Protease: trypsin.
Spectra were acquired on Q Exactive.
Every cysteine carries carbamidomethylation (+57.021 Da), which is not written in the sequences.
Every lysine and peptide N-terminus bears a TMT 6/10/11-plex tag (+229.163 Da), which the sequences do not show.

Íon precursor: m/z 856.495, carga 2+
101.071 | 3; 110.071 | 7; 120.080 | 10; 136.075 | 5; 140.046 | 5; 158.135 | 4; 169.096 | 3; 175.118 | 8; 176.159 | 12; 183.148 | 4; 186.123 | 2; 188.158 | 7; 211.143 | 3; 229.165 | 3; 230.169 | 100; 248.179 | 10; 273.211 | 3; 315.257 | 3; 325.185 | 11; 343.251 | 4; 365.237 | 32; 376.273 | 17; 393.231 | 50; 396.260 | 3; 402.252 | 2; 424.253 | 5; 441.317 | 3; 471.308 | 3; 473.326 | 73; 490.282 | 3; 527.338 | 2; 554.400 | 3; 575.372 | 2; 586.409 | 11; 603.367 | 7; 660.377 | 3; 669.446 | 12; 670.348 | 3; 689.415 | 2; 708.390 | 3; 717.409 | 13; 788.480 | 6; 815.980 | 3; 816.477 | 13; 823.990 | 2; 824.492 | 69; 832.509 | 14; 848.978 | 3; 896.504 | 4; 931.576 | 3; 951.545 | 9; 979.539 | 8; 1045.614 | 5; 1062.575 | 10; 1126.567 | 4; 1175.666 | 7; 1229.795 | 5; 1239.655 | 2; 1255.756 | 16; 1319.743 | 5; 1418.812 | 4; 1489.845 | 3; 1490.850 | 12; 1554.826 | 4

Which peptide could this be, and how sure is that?
YPLNVYM[Oxidation]LPK (confidence 99%)

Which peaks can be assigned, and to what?
whole tag at 230.169; y2 at 473.326; p-CH4SO^2 at 824.492; b1 at 393.231; a1 at 365.237; y1 at 376.273; y9-CH4SO at 1255.756; y5-CH4SO at 832.509; b5 at 816.477; b4 at 717.409; y4-CH4SO at 669.446; internal PLN at 325.185; y3 at 586.409; b7-CH4SO at 1062.575; a6 at 951.545; b6 at 979.539; b8-CH4SO at 1175.666; b3 at 603.367; a5 at 788.480; internal PLNV at 424.253; y7-CH4SO at 1045.614; y9 at 1319.743; imm. Y at 136.075; b7 at 1126.567; y5 at 896.504; y6-CH4SO at 931.576; b2 at 490.282; y9^2 at 660.377; a3 at 575.372; a4 at 689.415; b8 at 1239.655